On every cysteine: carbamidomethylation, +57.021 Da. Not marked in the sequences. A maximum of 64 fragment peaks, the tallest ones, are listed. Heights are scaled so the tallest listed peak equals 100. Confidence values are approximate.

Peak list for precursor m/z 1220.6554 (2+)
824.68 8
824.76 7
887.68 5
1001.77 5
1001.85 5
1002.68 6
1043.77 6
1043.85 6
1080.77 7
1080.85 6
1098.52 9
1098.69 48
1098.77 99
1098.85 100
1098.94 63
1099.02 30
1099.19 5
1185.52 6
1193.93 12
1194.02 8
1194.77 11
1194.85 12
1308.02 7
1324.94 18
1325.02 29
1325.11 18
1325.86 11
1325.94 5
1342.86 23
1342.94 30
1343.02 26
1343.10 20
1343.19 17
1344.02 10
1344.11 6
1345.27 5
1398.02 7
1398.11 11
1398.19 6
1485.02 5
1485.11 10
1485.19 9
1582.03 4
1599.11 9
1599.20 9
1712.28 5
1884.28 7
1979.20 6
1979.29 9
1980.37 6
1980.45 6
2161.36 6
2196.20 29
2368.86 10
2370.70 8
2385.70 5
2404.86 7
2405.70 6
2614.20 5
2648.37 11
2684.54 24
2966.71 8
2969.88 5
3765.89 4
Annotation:
b8-H2O: 824.68
y8: 887.68
y9: 1001.85
b10: 1043.85
y10-H2O: 1080.77
y10: 1098.85
y11-H2O: 1193.93
b12-H2O: 1325.02
b12: 1342.94
y12: 1398.11
y13: 1485.11
y14-NH3: 1582.03
y14: 1599.11
y15: 1712.28
y17: 1884.28
Proposed peptide: VVCVVATLNSWLPNGQQIVQSK, probability 90%
Formula: C108H178N30O32S | Calculated mass: 2439.2944 Da | Mass error: +0.8 ppm | Share of listed intensity explained: 27% | Bond coverage: 8 of 21 | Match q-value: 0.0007 | Protein: tRNA binding domain protein (TS59_0753, A0AAE2JTF2) | Measured neutral mass: 2439.296 Da | Residues the ladder does not order: V1-V5, A6-T7, W11-L12, G15-K22

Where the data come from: The study's record names Mycoplasmoides genitalium G37 and Mycoplasma mycoides subsp. capri str. GM12. Conditions of this sample: strain: JCVI-Syn3A; material: membrane-enriched cell fraction; genotype: synthetic minimal genome; medium: SP4 medium with 3 mg/mL maltose; time: stationary phase; extract: trypsin/Lys-C digest, C18 cleanup. The enzyme used for digestion was trypsin. The spectra were recorded on LTQ Orbitrap Velos Pro. MS2 resolution: low (0.5 m/z tolerance).